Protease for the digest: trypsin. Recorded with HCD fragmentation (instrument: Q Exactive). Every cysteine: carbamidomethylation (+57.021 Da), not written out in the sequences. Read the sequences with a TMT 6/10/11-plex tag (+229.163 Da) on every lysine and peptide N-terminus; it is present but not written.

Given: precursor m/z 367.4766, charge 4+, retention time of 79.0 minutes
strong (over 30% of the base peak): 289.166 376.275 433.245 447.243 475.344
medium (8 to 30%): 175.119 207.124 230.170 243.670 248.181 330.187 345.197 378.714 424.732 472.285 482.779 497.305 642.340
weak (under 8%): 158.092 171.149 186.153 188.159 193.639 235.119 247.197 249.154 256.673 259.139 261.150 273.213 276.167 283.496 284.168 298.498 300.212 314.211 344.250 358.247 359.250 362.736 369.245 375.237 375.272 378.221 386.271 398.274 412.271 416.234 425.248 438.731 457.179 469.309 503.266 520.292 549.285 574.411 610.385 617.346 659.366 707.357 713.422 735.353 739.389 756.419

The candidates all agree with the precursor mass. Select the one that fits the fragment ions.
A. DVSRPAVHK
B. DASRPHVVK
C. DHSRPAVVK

Selected: B, DASRPHVVK. Matched ions (b and y): 2 for A, 12 for B and 6 for C.

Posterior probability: 99%
Explained peaks:
internal-PH-CO	207.124
intact tag	230.170
internal-PH	235.119
b6³⁺	298.498
b4²⁺	330.187
b1	345.197
y1-NH3	359.250
y1	376.275
b5²⁺	378.714
b2	416.234
b6-NH3²⁺	438.731
b6²⁺	447.243
y2	475.344
b3	503.266
y3	574.411
b4-NH3	642.340
b4	659.366
b5-NH3	739.389
b5	756.419